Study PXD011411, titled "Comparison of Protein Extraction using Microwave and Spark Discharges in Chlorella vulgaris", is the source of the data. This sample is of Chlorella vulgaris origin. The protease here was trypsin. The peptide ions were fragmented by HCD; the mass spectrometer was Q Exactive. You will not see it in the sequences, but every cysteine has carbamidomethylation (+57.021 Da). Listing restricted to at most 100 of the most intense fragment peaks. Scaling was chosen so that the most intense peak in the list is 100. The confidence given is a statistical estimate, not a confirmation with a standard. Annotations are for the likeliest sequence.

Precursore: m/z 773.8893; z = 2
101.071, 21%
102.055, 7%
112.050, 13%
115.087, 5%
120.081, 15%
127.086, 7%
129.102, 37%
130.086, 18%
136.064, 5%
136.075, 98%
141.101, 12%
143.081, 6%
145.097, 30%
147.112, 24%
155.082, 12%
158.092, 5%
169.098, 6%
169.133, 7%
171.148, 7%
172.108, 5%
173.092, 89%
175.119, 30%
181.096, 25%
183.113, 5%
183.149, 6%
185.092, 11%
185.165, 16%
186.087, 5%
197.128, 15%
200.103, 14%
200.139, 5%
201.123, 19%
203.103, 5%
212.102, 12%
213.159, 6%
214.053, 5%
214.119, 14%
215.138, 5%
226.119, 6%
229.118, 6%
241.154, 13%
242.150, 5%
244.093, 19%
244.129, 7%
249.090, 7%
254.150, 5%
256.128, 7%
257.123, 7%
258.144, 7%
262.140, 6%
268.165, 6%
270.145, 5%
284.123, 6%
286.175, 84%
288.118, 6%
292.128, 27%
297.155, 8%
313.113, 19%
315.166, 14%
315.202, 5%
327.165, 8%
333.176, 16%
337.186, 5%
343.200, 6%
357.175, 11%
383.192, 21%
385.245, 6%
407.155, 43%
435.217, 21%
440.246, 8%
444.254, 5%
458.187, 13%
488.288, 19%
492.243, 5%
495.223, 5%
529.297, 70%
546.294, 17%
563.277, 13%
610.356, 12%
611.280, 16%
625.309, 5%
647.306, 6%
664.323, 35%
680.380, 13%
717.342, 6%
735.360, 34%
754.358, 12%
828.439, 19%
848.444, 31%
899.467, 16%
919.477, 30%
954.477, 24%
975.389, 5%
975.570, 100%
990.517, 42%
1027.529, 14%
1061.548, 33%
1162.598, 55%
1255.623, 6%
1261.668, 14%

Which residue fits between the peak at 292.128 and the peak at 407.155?
A difference of 115.027 is observed; it matches aspartate (D), residue mass 115.027.

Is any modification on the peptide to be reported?
No, nothing to report.

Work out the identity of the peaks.
y1 +K at 147.11 | y2 +D at 262.14 | y3 +A at 333.18 | y5 +PV at 529.30 | y8 +GEI at 828.44 | y9 +A at 899.47 | y10 +Q at 1027.53 | b2 +YQ at 292.13 | b3 +D at 407.16 | y1-H2O at 129.10 | y1-NH3 at 130.09 | y2-H2O at 244.13 | y3-H2O at 315.17 | internal QAG at 257.12 | internal PVA at 268.17 | internal QDI at 357.18 | internal PVAD at 383.19 | imm Q at 101.07 | imm E at 102.06 | imm Y at 136.08

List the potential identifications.
YQDIQAGEIPVADK (firm)
Another precursor seems to contribute: TALVTAAAIATQNSSK (2+, m/z 773.92): b2 at 173.09 | b3 at 286.18 | b4 at 385.25 | y4 at 435.22 | y5 at 563.28 | y6 at 664.32 | y7 at 735.36 | y8 at 848.44 | y9 at 919.48 | y10 at 990.52 | y11 at 1061.55 | y12 at 1162.60 | y13 at 1261.67